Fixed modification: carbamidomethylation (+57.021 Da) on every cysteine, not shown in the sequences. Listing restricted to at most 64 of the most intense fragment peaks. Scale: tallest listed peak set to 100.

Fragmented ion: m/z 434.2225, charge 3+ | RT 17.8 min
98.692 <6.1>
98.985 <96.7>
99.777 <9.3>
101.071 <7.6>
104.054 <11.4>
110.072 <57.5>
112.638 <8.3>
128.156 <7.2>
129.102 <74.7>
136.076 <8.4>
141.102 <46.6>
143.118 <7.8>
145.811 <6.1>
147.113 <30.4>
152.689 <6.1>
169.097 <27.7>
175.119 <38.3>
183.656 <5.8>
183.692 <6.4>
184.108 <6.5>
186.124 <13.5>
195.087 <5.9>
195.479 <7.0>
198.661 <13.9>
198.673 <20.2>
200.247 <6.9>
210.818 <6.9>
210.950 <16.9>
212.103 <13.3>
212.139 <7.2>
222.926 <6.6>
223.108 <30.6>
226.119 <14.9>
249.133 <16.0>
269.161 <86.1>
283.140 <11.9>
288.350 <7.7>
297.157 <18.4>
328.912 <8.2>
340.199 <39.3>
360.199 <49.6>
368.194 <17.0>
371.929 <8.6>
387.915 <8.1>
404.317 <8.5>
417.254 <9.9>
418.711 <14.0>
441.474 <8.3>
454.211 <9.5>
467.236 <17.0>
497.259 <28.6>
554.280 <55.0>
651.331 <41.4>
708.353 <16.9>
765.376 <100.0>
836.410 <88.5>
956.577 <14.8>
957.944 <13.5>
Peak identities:
175.12: y1
360.20: y3
497.26: y4
249.13: y4^2
554.28: y5
651.33: y6
708.35: y7
765.38: y8
836.41: y9
418.71: y9^2
467.24: y10^2
226.12: b3
297.16: b4
368.19: b5
129.10: a2
269.16: a4
340.20: a5
141.10: VS(-18.01)-28 internal
169.10: VS(-18.01) internal
195.09: GH internal
212.10: S(-18.01)AA internal
283.14: PAGG internal
110.07: H immonium
Rank 1: GVS(-18.01)AAPAGGPGHANR (85%); or other (15%)
Mass error: +1.9 ppm
Share of listed intensity explained: 66%
Cleavages seen: 11 of 14
Order not shown by the fragments: G1-S3, A13-N14

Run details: Sample species: Schistosoma mansoni. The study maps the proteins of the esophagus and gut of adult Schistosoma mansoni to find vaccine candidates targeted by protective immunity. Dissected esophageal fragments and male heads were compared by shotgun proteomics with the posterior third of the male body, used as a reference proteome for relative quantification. Experimental condition: material: esophageal fragment; time: adult, 45 days after mouse infection. The enzyme used for digestion was trypsin.